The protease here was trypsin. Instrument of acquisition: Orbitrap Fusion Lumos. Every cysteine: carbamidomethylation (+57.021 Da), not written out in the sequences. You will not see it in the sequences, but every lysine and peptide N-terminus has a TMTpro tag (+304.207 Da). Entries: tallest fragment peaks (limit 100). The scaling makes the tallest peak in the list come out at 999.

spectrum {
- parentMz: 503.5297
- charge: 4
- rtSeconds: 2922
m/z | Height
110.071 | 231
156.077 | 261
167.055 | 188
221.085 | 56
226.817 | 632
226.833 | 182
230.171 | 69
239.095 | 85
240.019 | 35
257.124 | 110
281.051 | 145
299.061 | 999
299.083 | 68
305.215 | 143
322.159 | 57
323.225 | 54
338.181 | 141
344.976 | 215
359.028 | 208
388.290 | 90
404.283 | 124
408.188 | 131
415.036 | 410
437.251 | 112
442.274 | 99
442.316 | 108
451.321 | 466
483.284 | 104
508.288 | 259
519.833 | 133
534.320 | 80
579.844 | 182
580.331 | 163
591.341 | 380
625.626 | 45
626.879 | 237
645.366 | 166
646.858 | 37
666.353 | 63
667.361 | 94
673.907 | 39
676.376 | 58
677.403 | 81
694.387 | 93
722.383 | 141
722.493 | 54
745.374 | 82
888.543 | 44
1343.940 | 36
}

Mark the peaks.
451.321 = y1; 591.341 = b4; 579.844 = y4^2; 645.366 = y5^2; 305.215 = intact tag; 722.383 = b5; 442.316 = y2^2; 694.387 = a5; 534.320 = b3

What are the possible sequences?
TGAGMMDCKK
How sure: 99%